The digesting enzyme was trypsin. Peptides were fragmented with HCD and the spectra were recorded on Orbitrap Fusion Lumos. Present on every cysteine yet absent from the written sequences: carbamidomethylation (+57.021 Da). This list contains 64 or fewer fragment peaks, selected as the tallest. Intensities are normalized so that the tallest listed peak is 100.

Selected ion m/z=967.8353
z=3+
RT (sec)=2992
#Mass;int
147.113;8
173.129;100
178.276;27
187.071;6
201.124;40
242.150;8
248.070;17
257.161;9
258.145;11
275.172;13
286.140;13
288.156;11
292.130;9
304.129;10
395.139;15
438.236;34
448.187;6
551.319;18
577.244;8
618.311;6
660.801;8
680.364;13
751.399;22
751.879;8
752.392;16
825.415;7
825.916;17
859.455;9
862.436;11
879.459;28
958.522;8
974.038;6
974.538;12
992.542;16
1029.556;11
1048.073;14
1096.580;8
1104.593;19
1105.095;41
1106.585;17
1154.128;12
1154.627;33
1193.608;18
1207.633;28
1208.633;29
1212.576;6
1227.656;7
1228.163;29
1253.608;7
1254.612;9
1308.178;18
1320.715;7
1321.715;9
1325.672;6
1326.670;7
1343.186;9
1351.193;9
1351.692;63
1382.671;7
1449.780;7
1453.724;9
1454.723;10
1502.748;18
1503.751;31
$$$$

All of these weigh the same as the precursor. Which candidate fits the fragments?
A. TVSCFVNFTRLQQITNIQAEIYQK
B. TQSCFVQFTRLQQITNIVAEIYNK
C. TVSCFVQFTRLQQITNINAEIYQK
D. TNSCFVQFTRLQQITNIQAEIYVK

Candidate A: TVSCFVNFTRLQQITNIQAEIYQK. Counting the matched b and y ions gives 22 for A, 1 for B, 14 for C and 2 for D.

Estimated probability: 0.99
Fragment annotation:
- y1, 147.113
- a2, 173.129
- b2, 201.124
- LQ internal, 242.150
- SC internal, 248.070
- y2-H2O, 257.161
- y2-NH3, 258.145
- y2, 275.172
- b3, 288.156
- YQ internal, 292.130
- SCF internal, 395.139
- y3, 438.236
- b4, 448.187
- y4, 551.319
- b5-H2O, 577.244
- y5, 680.364
- y6, 751.399
- y7-NH3, 862.436
- y7, 879.459
- y16^2+, 974.038
- y8-H2O, 974.538
- y8, 992.542
- y18^2+, 1104.593
- y18^2+ isotope, 1105.095
- y9, 1106.585
- y19^2+, 1154.128
- y10, 1207.633
- y10 isotope, 1208.633
- b10, 1212.576
- y20^2+, 1227.656
- y11, 1320.715
- y11 isotope, 1321.715
- b11, 1325.672
- b11 isotope, 1326.670
- y22^2+, 1351.193
- b12, 1453.724
- b12 isotope, 1454.723
Probable co-eluting peptide: EGVFPDNFAVQINELDK/2 at m/z 967.98, with b2 187.071, b3 286.140, y5 618.311, y7 859.455, y8 958.522, y9 1029.556, y13 1502.748